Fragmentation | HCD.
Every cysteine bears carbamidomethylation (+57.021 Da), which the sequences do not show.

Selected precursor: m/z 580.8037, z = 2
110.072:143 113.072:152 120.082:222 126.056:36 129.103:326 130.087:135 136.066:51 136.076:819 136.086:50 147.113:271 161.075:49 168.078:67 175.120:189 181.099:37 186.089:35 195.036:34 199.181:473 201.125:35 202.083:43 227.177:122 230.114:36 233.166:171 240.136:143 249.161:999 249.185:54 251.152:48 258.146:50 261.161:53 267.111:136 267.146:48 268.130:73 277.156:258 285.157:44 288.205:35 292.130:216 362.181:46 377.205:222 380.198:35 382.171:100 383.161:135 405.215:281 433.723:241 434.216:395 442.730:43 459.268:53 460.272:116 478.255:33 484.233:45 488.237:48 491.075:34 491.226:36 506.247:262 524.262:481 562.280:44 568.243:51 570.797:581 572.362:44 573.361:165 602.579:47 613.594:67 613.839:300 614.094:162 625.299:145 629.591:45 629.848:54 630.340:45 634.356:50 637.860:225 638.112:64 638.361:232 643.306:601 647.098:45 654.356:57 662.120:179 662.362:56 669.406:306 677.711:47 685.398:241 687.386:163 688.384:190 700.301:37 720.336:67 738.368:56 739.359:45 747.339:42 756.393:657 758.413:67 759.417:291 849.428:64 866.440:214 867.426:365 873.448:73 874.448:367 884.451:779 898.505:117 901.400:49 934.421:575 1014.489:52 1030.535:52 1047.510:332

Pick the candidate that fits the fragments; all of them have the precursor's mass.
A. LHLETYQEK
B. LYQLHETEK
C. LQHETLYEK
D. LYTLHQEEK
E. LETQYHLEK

B

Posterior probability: 0.99
Identified fragments:
immonium H	110.07
y1-H2O	129.10
y1-NH3	130.09
immonium Y	136.08
y1	147.11
a2	249.16
int. LH	251.15
y2-H2O	258.15
int. HE	267.11
b2	277.16
int. YQ	292.13
y3	377.21
b3	405.22
y7-H2O 2+	433.72
y7 2+	442.73
y4-H2O	488.24
y4	506.25
y8 2+	524.26
y5-H2O	625.30
y5	643.31
y6-NH3	739.36
y6	756.39
y7-H2O	866.44
y7	884.45
b8	1014.49
y8	1047.51